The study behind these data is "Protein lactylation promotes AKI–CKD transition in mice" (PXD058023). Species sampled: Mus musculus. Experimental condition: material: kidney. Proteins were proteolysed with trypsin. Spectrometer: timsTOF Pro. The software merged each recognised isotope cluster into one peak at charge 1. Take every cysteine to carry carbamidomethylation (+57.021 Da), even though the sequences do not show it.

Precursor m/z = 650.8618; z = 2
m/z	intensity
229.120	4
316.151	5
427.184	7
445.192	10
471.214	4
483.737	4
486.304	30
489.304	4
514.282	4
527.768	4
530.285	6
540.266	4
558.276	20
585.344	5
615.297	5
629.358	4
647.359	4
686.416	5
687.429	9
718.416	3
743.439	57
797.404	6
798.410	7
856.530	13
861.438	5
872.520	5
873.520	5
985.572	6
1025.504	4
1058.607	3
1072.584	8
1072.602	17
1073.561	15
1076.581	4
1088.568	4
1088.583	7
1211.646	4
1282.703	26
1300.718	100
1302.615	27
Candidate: VESELGSLPK[hydroxyisobutyryl]R, probability 90%
PTMs: hydroxyisobutyrylation on K10; Elemental formula: C56H97N15O20; Intensity explained: 64%; From protein: Peroxisomal membrane protein 2 (Pxmp2, P42925); Position in protein: 10-20; Organism: Mus musculus; Observed mass: 1299.709 Da; Order not fixed by the main ion series: V1-E2, S7-L8, P9-R11
Ion assignments: [(486.30, "y3"), (686.42, "y5"), (743.44, "y6"), (856.53, "y7"), (985.57, "y8"), (1072.60, "y9"), (229.12, "b2"), (316.15, "b3"), (445.19, "b4"), (558.28, "b5"), (615.30, "b6"), (427.18, "b4-H2O"), (540.27, "b5-H2O"), (797.40, "b8-H2O"), (530.29, "a5"), (1300.72, "p")]